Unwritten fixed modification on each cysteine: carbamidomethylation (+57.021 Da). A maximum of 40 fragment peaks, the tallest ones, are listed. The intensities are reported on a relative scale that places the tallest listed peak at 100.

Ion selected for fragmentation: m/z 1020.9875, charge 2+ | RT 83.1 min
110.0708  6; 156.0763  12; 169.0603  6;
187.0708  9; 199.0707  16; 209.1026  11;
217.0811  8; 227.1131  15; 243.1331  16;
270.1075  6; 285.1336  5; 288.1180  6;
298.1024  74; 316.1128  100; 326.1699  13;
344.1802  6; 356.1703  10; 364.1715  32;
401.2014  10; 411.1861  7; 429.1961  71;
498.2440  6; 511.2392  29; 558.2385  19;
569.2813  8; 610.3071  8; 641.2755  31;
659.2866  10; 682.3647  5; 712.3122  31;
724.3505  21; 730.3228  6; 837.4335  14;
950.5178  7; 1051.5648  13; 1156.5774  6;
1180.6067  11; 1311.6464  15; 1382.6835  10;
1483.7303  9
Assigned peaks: 110.0708: H immonium, 156.0763: y1+, 169.0603: b2-H2O+, 187.0708: b2+, 199.0707: SE-H2O internal, 209.1026: y2-H2O+, 217.0811: SE internal, 227.1131: y2+, 243.1331: EL internal, 285.1336: FH internal, 288.1180: a3+, 298.1024: b3-H2O+, 316.1128: b3+, 326.1699: LET-H2O internal, 344.1802: LET internal, 356.1703: FHA internal, 364.1715: y3+, 401.2014: a4+, 411.1861: b4-H2O+, 429.1961: b4+, 498.2440: NVFH internal, 511.2392: y4+, 558.2385: b5+, 610.3071: y5+, 641.2755: b6-H2O+, 659.2866: b6+, 712.3122: b7-H2O+, 724.3505: y6+, 730.3228: b7+, 837.4335: y7+, 950.5178: y8+, 1051.5648: y9+, 1180.6067: y10+, 1311.6464: y11+, 1382.6835: y12+, 1483.7303: y13+
Likeliest peptide: [+42.0106]-GSELETAMETLINVFHAH (confident, 99%)
Formula: C89H137N23O30S
Mass error: -0.9 ppm
Intensity explained: 96%
Bond coverage: 16 of 17
From protein: Protein S100-A1 (S100A1, P23297)
Stretches of unproven order: G1-S2

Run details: Organism: Homo sapiens. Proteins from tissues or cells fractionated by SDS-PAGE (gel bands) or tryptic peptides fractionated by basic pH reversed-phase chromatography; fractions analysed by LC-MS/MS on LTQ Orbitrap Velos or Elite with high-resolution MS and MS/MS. The sample: clinical group: histologically normal; time: adult; material: heart; extract: SDS-PAGE gel protein fractionation; method: gel fractionation, LTQ Orbitrap Elite; fraction: 23. The experiment used HCD for fragmentation.